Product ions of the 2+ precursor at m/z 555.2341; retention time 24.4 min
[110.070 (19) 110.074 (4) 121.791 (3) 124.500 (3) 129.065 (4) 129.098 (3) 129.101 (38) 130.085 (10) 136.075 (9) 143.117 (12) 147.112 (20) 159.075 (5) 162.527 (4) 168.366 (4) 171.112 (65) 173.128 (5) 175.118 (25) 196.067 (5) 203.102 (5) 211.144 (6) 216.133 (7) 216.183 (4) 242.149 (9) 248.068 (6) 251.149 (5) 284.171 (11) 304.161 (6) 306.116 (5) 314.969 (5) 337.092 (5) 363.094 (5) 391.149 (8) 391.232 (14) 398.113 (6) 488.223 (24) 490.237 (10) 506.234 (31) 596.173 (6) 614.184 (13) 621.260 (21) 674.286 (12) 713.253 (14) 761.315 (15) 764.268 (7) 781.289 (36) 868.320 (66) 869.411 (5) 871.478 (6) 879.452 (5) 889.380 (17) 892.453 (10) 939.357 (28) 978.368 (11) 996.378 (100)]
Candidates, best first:
- LGASC(+57.02)DW(+15.99)ER, 0.75
- another sequence or form, 0.25
Measured neutral mass: 1108.454 Da
Fragment assignments: y8 = 996.378, y6 = 868.320, b2 = 171.112, y5 = 781.289, y3 = 506.234, y7 = 939.357, y1 = 175.118, y3-18 = 488.223, y4 = 621.260, a2 = 143.117, y8-18 = 978.368, b3 = 242.149, y5(2+) = 391.149, y5-17 = 764.268, y2 = 304.161, internal SC(+57.02) = 248.068, internal AS = 159.075, internal SC(+57.02)D = 363.094, internal GA = 129.065

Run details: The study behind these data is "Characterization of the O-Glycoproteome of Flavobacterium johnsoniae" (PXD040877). Sample: Flavobacterium johnsoniae UW101. Sample conditions: strain: UW101; material: soluble fraction; extract: SDS-PAGE gel bands, trypsin digest. Proteins were digested with trypsin. Analysis was carried out on Orbitrap Fusion Lumos.